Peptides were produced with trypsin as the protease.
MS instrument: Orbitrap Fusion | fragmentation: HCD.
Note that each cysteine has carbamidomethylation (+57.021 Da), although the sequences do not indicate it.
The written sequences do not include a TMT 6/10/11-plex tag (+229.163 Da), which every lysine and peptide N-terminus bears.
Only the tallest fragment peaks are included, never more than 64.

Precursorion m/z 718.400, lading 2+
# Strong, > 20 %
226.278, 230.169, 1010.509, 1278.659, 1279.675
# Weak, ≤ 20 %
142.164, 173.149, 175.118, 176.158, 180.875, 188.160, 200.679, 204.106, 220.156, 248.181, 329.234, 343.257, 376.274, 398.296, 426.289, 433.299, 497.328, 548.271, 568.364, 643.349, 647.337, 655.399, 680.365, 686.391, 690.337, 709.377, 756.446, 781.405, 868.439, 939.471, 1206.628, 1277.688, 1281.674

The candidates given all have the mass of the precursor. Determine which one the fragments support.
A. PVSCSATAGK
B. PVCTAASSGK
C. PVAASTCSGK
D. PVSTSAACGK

C fits best.

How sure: very high
Ion assignments: {"230.169": "whole tag", "1010.509": "y8", "868.439": "y6", "426.289": "b2", "376.274": "y1", "497.328": "b3", "568.364": "b4", "398.296": "a2", "433.299": "y2", "655.399": "b5", "680.365": "y4", "939.471": "y7", "781.405": "y5", "756.446": "b6"}